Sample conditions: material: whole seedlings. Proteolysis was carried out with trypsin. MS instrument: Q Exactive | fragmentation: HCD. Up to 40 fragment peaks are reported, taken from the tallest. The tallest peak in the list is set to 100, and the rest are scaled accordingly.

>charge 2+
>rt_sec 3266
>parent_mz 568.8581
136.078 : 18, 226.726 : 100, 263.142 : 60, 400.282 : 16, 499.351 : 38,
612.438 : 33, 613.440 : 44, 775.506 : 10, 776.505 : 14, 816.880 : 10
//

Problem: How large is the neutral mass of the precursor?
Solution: Subtract 1.00728 from the m/z and multiply the result by 2: 1135.702 Da.

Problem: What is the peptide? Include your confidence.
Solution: [TMT6plex]-AVVIYVPF (prob. 99%)

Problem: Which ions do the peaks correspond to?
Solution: y2 263.142, b2 400.282, b3 499.351, b4 612.438, b5 775.506, immonium Y 136.078

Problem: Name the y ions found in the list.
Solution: y2.